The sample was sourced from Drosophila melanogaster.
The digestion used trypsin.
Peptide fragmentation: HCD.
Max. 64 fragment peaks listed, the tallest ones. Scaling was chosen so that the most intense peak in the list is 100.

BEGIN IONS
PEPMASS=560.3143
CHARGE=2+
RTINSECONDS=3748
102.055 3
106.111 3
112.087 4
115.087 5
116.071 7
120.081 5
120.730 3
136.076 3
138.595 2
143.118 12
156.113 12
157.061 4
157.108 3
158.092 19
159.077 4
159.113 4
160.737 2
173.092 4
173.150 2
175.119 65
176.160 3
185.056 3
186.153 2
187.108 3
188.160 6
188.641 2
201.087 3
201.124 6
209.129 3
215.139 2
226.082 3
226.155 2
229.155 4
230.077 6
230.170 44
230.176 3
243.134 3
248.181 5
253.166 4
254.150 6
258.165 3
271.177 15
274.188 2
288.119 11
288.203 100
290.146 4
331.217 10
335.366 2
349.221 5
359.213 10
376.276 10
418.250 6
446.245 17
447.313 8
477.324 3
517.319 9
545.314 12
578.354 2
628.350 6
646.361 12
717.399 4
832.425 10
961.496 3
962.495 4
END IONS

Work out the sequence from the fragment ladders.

In neutral form, the 2+ precursor at m/z 560.3143 has a mass of 1118.614 Da.

b ladder from the N-terminus, baseline proton = 1.007:
b1 359.213: +358.206 = E with the terminal +229.16
b2 446.245: +87.032 = S
b3 545.314: +99.069 = V
b4 646.361: +101.047 = T
b5 717.399: +71.038 = A
b6 832.425: +115.026 = D
Gap between the last b ion and the whole peptide (MH+, less water): 269.19 = perhaps L/I + R (order unknown)

Sequence with mass gaps: (+229.16)-ESVTAD[269.19].

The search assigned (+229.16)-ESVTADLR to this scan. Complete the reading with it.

269.19 = LR (calculated 269.185)
The peptide's calculated mass is 1118.613 Da.

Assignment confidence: 0.99
Peak identities: 175.119 y(1)+ | 288.203 y(2)+ | 359.213 b(1)+ | 446.245 b(2)+ | 545.314 b(3)+ | 646.361 b(4)+ | 717.399 b(5)+ | 832.425 b(6)+ | 157.108 y(1)-H2O+ | 158.092 y(1)-NH3+ | 271.177 y(2)-NH3+ | 628.350 b(4)-H2O+ | 331.217 a(1)+ | 418.250 a(2)+ | 517.319 a(3)+ | 159.113 SV-CO internal | 173.092 TA internal | 187.108 SV internal | 201.124 VT internal | 288.119 TAD internal | 102.055 immonium E | 112.087 immonium R-NH3 | 230.170 cleaved tag